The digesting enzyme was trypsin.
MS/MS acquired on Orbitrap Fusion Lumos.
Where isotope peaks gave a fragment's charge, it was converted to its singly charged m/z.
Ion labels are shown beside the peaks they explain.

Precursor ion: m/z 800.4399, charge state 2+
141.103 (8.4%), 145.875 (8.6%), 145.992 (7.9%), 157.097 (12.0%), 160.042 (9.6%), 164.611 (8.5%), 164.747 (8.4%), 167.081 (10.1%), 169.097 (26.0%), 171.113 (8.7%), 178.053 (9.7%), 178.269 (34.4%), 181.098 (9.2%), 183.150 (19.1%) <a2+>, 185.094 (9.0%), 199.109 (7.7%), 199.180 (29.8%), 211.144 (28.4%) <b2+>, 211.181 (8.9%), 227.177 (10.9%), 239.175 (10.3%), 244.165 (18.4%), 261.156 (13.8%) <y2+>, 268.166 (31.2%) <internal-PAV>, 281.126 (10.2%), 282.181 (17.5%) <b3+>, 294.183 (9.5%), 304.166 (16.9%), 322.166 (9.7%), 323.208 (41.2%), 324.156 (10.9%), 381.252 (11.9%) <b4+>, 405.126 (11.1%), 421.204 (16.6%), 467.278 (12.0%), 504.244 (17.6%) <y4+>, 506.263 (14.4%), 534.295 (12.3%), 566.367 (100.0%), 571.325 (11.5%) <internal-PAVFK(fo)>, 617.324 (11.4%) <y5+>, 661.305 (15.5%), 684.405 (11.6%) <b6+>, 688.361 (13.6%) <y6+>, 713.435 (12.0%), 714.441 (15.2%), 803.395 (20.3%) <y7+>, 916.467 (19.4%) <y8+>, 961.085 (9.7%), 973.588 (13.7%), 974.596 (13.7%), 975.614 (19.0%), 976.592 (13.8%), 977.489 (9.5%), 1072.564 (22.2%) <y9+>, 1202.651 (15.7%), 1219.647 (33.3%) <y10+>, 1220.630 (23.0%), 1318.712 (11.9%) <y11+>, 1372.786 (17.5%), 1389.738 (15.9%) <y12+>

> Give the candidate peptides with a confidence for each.
IPAVFK(fo)IDALNENK, high

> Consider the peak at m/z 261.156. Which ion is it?
The annotation at m/z 261.156 is y2+, which stands for the last 2 residues (NK), charge 1+.

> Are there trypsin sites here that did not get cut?
The peptide contains none.